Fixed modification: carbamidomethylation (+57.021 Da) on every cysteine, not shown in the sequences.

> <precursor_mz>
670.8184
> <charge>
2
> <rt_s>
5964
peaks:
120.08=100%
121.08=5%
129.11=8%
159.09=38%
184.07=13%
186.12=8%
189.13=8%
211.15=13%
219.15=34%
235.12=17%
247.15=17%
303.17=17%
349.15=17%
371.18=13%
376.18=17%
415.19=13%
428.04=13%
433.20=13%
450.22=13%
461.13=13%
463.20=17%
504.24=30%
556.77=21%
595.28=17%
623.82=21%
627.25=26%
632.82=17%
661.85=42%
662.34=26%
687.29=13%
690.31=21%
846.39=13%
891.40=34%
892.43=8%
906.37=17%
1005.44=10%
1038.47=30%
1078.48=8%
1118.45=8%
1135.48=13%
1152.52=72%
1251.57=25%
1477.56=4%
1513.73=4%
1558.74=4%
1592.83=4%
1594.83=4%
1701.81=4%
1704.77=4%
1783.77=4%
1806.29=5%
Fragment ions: y2+ +VA at 189.13, y3+ +N at 303.17, b2+ +FV at 247.15, b5+ +EGA at 504.24, b6+ +W at 690.31, b8+ +NS at 891.40, b9+ +F at 1038.47, b10+ +N at 1152.52, b11+ +V at 1251.57, b10-NH3+ at 1135.48, a2+ at 219.15, internal NSF at 349.15, internal NSFN at 463.20, imm F at 120.08, imm W at 159.09, imm F M+1 at 121.08
Candidate peptides:
1. FVEGAWNSFNVA, probability 99%
Calculated monoisotopic mass: 1339.6197 Da | Mass error: +1.9 ppm | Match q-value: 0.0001 | Precursor neutral mass: 1339.622 Da | Order not shown by the fragments: F1-V2, E3-A5, N7-S8

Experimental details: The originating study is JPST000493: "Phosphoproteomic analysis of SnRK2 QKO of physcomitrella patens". Sample conditions: organism: Physcomitrella patens. Proteolytic enzyme: trypsin. The instrument was TripleTOF 5600.